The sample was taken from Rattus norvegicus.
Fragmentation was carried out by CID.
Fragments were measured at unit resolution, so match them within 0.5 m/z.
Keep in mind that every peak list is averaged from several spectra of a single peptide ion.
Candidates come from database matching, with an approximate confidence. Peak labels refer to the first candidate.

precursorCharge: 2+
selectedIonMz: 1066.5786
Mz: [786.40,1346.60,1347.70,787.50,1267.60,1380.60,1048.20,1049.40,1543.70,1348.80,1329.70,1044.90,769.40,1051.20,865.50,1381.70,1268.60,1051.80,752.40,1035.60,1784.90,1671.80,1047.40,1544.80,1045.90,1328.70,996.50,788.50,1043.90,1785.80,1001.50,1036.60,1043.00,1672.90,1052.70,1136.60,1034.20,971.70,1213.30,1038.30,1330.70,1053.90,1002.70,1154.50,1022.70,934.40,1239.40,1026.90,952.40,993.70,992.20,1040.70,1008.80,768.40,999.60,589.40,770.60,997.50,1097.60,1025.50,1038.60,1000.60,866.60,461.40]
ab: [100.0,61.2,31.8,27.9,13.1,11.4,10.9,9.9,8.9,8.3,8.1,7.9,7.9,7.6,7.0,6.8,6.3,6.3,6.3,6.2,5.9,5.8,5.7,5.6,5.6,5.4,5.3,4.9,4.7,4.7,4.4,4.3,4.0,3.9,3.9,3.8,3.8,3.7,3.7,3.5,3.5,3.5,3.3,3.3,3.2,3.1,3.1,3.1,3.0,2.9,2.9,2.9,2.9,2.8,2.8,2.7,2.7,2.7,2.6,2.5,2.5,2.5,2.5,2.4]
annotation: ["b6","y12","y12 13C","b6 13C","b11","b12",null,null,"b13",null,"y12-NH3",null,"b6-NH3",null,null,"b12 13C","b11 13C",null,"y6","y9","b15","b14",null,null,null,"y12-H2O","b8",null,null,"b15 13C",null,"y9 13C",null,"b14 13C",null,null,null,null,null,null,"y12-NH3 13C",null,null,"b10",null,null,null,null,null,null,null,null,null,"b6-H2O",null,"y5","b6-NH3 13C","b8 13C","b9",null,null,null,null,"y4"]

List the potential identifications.
#1 RLWNTDPLTGILYQINSK (confidence 0.99)

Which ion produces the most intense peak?
The m/z 786.40 peak is b6, meaning the first 6 residues (RLWNTD), charge 1+.